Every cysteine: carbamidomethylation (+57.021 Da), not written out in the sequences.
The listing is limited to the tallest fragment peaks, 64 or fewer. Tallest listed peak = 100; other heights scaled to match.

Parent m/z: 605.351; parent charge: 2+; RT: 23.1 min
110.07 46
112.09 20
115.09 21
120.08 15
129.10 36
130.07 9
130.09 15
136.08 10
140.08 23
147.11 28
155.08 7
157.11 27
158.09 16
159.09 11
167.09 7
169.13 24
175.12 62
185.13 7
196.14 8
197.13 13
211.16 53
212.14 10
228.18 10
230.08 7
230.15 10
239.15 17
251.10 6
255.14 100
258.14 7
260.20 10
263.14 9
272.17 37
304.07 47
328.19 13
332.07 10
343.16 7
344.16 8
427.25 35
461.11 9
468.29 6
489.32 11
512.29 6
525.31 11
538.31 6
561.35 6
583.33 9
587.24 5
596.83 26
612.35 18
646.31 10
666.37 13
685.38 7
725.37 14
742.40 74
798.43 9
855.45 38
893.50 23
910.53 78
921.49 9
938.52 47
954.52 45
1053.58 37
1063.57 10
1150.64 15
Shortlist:
- RVVGWSGPVPR: confident, 99%
Explained intensity: 57%
Backbone bonds with an ion: 9 of 10
Protein's organism: Homo sapiens
Neutral mass: 1208.687 Da
Annotation:
110.07 46 unknown
112.09 20 imm R-NH3
115.09 21 unknown
120.08 15 unknown
129.10 36 unknown
130.07 9 unknown
130.09 15 unknown
136.08 10 unknown
140.08 23 unknown
147.11 28 unknown
155.08 7 internal-GP
157.11 27 y1-H2O
158.09 16 y1-NH3
159.09 11 imm W
167.09 7 unknown
169.13 24 internal-PV-CO
175.12 62 y1
185.13 7 unknown
196.14 8 unknown
197.13 13 internal-PV
211.16 53 unknown
212.14 10 unknown
228.18 10 a2
230.08 7 unknown
230.15 10 unknown
239.15 17 b2-NH3
251.10 6 unknown
255.14 100 y2-NH3
258.14 7 unknown
260.20 10 unknown
263.14 9 unknown
272.17 37 y2
304.07 47 unknown
328.19 13 unknown
332.07 10 unknown
343.16 7 unknown
344.16 8 unknown
427.25 35 unknown
461.11 9 unknown
468.29 6 y4
489.32 11 unknown
512.29 6 unknown
525.31 11 y5
538.31 6 unknown
561.35 6 unknown
583.33 9 unknown
587.24 5 unknown
596.83 26 prec-NH3^2+
612.35 18 y6
646.31 10 unknown
666.37 13 unknown
685.38 7 b6
725.37 14 b7-NH3
742.40 74 b7
798.43 9 y7
855.45 38 y8
893.50 23 unknown
910.53 78 a9
921.49 9 b9-NH3
938.52 47 b9
954.52 45 y9
1053.58 37 y10
1063.57 10 unknown
1150.64 15 unknown

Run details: The sample derives from Homo sapiens. Sample details: clinical group: histologically normal; time: adult; material: CD4+ T cells; extract: basic reversed-phase peptide fractionation; method: basic reversed-phase fractionation, LTQ Orbitrap Velos; fraction: 24. For digestion, trypsin was used. The experiment used HCD for fragmentation.